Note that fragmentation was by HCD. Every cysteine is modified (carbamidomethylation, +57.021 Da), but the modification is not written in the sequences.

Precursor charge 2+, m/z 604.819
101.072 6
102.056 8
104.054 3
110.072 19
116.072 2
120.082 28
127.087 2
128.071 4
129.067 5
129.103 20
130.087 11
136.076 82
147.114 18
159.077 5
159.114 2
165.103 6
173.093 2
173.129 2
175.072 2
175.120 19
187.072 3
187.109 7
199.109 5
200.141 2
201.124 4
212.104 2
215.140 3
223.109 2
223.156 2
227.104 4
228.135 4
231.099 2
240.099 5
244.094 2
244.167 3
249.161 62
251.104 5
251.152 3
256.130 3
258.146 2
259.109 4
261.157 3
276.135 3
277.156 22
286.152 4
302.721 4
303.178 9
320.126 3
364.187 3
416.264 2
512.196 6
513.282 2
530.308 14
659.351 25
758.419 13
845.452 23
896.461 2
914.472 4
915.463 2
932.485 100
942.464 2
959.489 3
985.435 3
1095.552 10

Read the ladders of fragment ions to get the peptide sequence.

Precursor m/z = 604.819, charge = 2+, neutral mass = 1207.623 Da.

Here is the y series, read from the C-terminus and starting from water plus a proton (19.018):
y1 175.120: +156.102 = R
y2 303.178: +128.058 = Q
y3 416.264: +113.086 = L/I
y4 530.308: +114.044 = N
y5 659.351: +129.043 = E
y6 758.419: +99.068 = V
y7 845.452: +87.033 = S
y8 932.485: +87.033 = S
y9 1095.552: +163.067 = Y
Mass difference, last y ion to MH+: 113.08 = L/I

Beginning at a proton (1.007), read the b ions from the N-terminus:
b2 277.156: +276.149 = maybe L/I + Y; order not shown
b3 364.187: +87.031 = S

It matches LYSSVENIQR, which is 1207.620 Da by calculation. Telling L from I takes more than these masses.

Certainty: 0.99
What each peak is: y1 = 175.120; y2 = 303.178; y3 = 416.264; y4 = 530.308; y5 = 659.351; y6 = 758.419; y7 = 845.452; y8 = 932.485; y9 = 1095.552; b2 = 277.156; b3 = 364.187; y2-NH3 = 286.152; y4-NH3 = 513.282; y8-H2O = 914.472; y8-NH3 = 915.463; a2 = 249.161; int(SV-CO) = 159.114; int(SS) = 175.072; int(SV) = 187.109; int(NI-CO) = 200.141; int(YS-CO) = 223.109; int(NI) = 228.135; int(EN) = 244.094; int(YS) = 251.104; imm. Q = 101.072; imm. E = 102.056; imm. Y = 136.076